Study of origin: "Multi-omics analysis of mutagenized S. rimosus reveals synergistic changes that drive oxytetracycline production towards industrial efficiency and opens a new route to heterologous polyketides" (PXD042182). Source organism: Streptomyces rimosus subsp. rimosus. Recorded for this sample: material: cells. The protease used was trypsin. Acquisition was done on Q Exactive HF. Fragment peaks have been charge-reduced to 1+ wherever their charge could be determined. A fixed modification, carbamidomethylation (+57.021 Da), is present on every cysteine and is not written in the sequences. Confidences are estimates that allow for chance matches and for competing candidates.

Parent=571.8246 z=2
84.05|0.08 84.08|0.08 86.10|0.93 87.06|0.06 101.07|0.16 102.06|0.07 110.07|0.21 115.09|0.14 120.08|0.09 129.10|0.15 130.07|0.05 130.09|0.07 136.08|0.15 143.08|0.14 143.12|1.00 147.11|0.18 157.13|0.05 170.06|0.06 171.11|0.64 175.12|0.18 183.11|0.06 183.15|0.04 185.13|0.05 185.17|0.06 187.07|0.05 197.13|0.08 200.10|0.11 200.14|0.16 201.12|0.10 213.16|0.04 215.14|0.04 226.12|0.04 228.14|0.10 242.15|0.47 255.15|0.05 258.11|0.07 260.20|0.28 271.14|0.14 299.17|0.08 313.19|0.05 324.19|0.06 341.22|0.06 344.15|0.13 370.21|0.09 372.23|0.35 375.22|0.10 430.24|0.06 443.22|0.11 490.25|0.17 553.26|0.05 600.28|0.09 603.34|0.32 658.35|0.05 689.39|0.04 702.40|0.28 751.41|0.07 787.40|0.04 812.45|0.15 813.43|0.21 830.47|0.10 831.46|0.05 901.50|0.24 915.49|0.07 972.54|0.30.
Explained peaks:
- 147.11: y1 +K
- 260.20: y2 +I
- 375.22: y3 +D
- 490.25: y4 +D
- 603.34: y5 +I
- 702.40: y6 +V
- 830.47: y7 +Q
- 901.50: y8 +A
- 972.54: y9 +A
- 171.11: b2 +GI
- 242.15: b3 +A
- 313.19: b4 +A
- 129.10: y1-18
- 130.09: y1-17
- 812.45: y7-18
- 813.43: y7-17
- 143.12: a2
- 115.09: internal AA-28
- 143.08: internal AA
- 157.13: internal IA-28
- 185.13: internal IA
- 185.17: internal VI-28
- 200.10: internal AQ
- 200.14: internal QV-28
- 213.16: internal VI
- 228.14: internal QV
- 271.14: internal AAQ
- 299.17: internal AQV
- 344.15: internal IDD
- 370.21: internal AAQV
- 443.22: internal VIDD
- 84.05: imm(Q-17)
- 84.08: imm(K-17)
- 86.10: imm(L/I)
- 101.07: imm(Q)
Rank 1: GIAAQVIDDIK
Assignment confidence: very high
Calculated mass: 1141.6343 Da | Matched intensity: 75% | Source protein: Large ribosomal subunit protein uL18 (rplR, A0ABY3Z502) | Protein's organism: Streptomyces rimosus | Stretches of unproven order: G1-I2